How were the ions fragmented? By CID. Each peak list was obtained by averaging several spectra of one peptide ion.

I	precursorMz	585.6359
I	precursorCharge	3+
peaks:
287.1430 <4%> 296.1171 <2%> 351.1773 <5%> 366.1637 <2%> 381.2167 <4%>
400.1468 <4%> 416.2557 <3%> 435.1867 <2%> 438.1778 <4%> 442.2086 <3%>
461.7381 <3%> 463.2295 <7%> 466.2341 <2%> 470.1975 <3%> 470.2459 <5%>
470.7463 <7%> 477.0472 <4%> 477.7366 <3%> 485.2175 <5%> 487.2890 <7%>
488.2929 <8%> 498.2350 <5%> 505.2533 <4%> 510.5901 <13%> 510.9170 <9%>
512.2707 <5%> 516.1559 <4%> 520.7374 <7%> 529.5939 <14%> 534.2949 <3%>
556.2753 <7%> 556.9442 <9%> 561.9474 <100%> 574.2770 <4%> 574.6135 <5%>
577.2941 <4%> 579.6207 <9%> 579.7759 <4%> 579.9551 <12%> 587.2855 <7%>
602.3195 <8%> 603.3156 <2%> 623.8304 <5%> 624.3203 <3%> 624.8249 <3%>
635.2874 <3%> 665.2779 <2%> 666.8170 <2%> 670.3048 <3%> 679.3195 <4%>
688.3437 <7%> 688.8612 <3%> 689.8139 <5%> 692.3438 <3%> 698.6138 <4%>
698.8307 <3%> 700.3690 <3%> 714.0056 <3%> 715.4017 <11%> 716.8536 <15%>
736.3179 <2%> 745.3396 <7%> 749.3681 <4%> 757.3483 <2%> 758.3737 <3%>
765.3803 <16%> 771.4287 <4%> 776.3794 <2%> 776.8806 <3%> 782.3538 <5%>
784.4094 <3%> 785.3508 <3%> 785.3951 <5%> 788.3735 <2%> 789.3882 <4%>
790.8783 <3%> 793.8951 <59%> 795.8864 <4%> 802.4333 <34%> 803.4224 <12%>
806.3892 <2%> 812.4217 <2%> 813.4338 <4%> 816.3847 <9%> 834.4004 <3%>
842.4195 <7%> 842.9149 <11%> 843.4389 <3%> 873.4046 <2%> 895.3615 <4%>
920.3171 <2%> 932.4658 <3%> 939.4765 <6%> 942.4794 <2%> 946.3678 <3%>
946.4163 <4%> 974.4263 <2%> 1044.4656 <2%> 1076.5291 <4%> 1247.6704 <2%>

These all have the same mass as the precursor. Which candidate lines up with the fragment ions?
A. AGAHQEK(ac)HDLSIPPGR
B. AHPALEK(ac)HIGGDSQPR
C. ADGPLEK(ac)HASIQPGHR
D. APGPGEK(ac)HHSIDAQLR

D.

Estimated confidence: 0.99
Peak labels: 416.2557 (y3), 487.2890 (y4), 602.3195 (y5), 715.4017 (y6), 802.4333 (y7), 939.4765 (y8), 470.2459 (y8^2), 1076.5291 (y9), 623.8304 (y10^2), 688.3437 (y11^2), 716.8536 (y12^2), 765.3803 (y13^2), 510.5901 (y13^3), 793.8951 (y14^2), 529.5939 (y14^3), 842.4195 (y15^2), 561.9474 (y15^3), 679.3195 (b7), 816.3847 (b8), 520.7374 (b10^2), 577.2941 (b11^2), 670.3048 (b13^2), 790.8783 (b15^2), 784.4094 (y7-18), 785.3951 (y7-17), 461.7381 (y8-17^2), 782.3538 (b15-17^2), 579.6207 (precursor-18^3), 579.9551 (precursor-17^3), 510.9170 (y13^3 iso1), 603.3156 (y5 iso1), 842.9149 (y15^2 iso1)